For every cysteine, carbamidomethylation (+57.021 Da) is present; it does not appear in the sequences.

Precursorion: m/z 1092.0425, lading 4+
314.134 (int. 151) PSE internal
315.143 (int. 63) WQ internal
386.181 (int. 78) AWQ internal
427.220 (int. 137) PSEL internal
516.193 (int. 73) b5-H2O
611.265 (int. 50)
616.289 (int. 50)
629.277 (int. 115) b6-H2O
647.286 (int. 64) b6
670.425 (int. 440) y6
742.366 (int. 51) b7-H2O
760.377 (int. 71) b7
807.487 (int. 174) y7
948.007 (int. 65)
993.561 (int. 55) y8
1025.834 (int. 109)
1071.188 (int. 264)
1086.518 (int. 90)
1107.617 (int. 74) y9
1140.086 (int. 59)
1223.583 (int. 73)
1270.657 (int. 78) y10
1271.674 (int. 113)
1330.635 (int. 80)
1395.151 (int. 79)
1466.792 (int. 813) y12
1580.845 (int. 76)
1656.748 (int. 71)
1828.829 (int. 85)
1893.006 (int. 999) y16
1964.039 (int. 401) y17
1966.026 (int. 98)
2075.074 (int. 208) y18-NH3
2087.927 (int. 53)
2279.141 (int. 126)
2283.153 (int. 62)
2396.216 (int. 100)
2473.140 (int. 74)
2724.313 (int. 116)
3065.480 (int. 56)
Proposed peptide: SDTETILVATSDHETGGLSTAWQAPSELPVYNWHPTILAR as its M+1 isotope - low; SDTETILVATSDHETGGLSTAWQ(+0.98)APSELPVYNWHPTILAR - very low
Deamidation and a 13C precursor both add about 1 Da.

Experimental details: Sample from Sordaria macrospora. Recorded for this sample: strain: R19027 (wild type); genotype: wild type; genome: PRJNA391581; material: mycelium; time: 7 days; medium: BMM liquid medium; method: trypsin digestion, pH 8. The peptides come from proteins digested with trypsin.